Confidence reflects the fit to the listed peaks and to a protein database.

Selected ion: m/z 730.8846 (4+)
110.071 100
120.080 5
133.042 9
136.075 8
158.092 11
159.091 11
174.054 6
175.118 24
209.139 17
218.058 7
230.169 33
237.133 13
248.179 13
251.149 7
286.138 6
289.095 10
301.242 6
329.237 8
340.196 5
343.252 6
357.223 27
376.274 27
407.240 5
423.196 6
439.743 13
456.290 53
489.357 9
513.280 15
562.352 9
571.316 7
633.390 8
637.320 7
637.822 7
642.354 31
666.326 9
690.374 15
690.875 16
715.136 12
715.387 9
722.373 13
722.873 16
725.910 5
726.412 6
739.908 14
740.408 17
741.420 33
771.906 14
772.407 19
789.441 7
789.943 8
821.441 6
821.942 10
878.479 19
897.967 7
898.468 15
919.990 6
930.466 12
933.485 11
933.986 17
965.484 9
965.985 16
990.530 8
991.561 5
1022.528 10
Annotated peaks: y(1) +R = 175.118; y(3) +S(-18.01)L = 357.223; y(4) +V = 456.290; y(5) +D = 571.316; y(6) +A = 642.354; y(7) +V = 741.420; y(8) +H = 878.479; y(8)++ = 439.743; y(9) +L = 991.561; y(17)++ = 897.967; b(1) +(+229.16)-V = 329.237; b(5)++ = 407.240; b(7)++ +PD = 513.280; b(9)++ +TM(+15.99) = 637.320; b(11)++ +LG = 722.373; b(12)++ +V = 771.906; b(13)++ +V = 821.441; b(16)++ +C(+57.02)GA = 965.484; y(1)-NH3 = 158.092; y(3)-NH3 = 340.196; a(1) = 301.242; int. HV-CO = 209.139; int. C(+57.02)G = 218.058; int. HV = 237.133; int. LH = 251.149; int. VAD = 286.138; int. C(+57.02)GA = 289.095; int. HVAD = 423.196; Imm-H = 110.071; Imm-C(cam) = 133.042; cleaved tag = 230.169; b(9)++ 13C = 637.822; b(11)++ 13C = 722.873; b(12)++ 13C = 772.407; b(13)++ 13C = 821.942; y(17)++ 13C = 898.468; b(16)++ 13C = 965.985
Putative peptide: (+229.16)-VQAERPDTM(+15.99)LGVVC(+57.02)GALHVADVS(-18.01)LR (85%)
Modified residues: a TMT 6/10/11-plex tag on the N-terminus, oxidation on M9, carbamidomethylation on C14 and dehydration on S23; Formula: C122[13C]4H211N36[15N]O38S2; Monoisotopic mass: 2919.5262 Da; Precursor mass error: -5.8 ppm; Intensity explained: 68%; Cleavages seen: 16 of 24; Protein's organism: Mus musculus; Neutral mass: 2919.509 Da; Order not fixed by the main ion series: Q2-R5, P6-D7, L10-G11, C14-A16, S23-L24

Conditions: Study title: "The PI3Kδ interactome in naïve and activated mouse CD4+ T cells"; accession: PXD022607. The analysed material came from Mus musculus. Peptides were produced with trypsin as the protease. Acquisition details: instrument Q Exactive Plus, fragmentation HCD.